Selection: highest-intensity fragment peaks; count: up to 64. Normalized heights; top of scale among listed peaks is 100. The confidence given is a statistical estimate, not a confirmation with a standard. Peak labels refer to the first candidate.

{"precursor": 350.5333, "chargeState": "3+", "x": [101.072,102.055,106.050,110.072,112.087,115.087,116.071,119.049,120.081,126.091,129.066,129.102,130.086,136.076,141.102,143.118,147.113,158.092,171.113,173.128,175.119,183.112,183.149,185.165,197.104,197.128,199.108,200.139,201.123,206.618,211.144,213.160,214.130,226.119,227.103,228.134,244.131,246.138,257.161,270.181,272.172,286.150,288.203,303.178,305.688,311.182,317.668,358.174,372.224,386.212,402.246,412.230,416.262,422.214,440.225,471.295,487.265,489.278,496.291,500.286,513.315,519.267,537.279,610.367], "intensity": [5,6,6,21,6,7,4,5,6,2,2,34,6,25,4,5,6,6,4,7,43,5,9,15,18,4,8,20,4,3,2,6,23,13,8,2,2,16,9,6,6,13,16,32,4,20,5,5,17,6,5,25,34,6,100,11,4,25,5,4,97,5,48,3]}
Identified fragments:
* 101.072 = imm. Q
* 102.055 = imm. E
* 112.087 = imm. R-NH3
* 158.092 = y1-NH3
* 175.119 = y1
* 183.149 = int. PI-CO
* 197.104 = b2-NH3
* 199.108 = int. PE-CO
* 211.144 = int. PI
* 214.130 = b2
* 227.103 = int. PE
* 257.161 = y4++
* 286.150 = y2-NH3
* 303.178 = y2
* 305.688 = y5++
* 311.182 = b3
* 317.668 = b6++
* 412.230 = a4
* 416.262 = y3
* 422.214 = b4-H2O
* 440.225 = b4
* 496.291 = y4-NH3
* 513.315 = y4
* 519.267 = b5-H2O
* 537.279 = b5
* 610.367 = y5
Top hit: GRPEPPIQR (99%)
Chemical formula: C45H76N16O13 | Calculated mass: 1048.5778 Da | Mass error: +0.3 ppm | Matched intensity: 61% | Cleavages seen: 7 of 8 | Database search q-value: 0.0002 | Species: Trypanosoma brucei | Measured neutral mass: 1048.578 Da

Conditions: The sample is from Trypanosoma brucei. Experimental condition: material: cells; time: bloodstream form. Protease: trypsin. Which instrument? Q Exactive. Charge deconvolution was applied to those fragments whose charge was readable.